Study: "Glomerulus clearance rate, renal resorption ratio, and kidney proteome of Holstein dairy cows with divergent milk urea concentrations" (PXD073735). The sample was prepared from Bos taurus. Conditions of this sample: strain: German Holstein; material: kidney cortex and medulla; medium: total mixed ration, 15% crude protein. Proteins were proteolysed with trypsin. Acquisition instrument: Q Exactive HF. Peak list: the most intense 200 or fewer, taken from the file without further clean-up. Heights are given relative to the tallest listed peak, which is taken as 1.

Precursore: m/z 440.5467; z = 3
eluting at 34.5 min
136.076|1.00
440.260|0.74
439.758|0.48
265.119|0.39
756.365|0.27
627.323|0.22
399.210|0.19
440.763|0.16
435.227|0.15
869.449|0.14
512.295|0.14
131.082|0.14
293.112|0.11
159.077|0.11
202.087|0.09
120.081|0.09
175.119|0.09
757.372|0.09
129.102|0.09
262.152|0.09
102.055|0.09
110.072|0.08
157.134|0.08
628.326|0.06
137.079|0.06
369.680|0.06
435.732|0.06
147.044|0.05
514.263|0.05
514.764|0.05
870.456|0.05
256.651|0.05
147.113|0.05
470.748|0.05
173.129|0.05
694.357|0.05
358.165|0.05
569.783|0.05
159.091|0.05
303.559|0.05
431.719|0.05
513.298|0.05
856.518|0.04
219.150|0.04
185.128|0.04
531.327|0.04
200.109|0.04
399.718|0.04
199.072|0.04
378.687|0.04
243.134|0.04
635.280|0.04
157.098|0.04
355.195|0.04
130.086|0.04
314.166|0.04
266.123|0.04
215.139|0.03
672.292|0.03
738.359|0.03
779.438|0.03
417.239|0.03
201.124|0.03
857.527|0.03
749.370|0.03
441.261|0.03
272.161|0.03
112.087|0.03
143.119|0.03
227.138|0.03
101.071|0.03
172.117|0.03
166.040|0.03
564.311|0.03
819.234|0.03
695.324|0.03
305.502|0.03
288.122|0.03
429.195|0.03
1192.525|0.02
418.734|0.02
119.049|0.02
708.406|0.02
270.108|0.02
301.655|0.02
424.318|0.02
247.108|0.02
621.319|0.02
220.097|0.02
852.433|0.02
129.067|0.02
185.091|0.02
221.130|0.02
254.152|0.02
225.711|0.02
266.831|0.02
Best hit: YESALEDLHSR, very high, 99%
PTMs: none | Formula: C56H86N16O21 | Precursor error: +2.2 ppm | Explained intensity: 58% | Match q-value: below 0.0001 | Species: Bos taurus | Observed mass: 1318.618 Da
Peak identities: 102.06 (immonium E) | 110.07 (immonium H) | 112.09 (immonium R-NH3) | 131.08 (int(SA-CO)) | 136.08 (immonium Y) | 137.08 (immonium Y 13C) | 157.13 (int(AL-CO)) | 159.08 (int(SA)) | 175.12 (y1) | 185.13 (int(AL)) | 200.11 (y3 2+) | 215.14 (int(LE-CO)) | 243.13 (int(LE)) | 254.15 (int(SAL-H2O)) | 256.65 (y4 2+) | 262.15 (y2) | 265.12 (a2) | 266.12 (a2 13C) | 270.11 (int(ESA-H2O)) | 272.16 (int(SAL)) | 288.12 (int(ESA)) | 293.11 (b2) | 314.17 (y5 2+) | 369.68 (y6-H2O 2+) | 378.69 (y6 2+) | 399.21 (y3) | 435.23 (y7 2+) | 435.73 (y7 2+ 13C) | 470.75 (y8 2+) | 512.30 (y4) | 513.30 (y4 13C) | 514.26 (y9 2+) | 514.76 (y9 2+ 13C) | 569.78 (y10-H2O 2+) | 627.32 (y5) | 628.33 (y5 13C) | 738.36 (y6-H2O) | 756.37 (y6) | 757.37 (y6 13C) | 869.45 (y7) | 870.46 (y7 13C)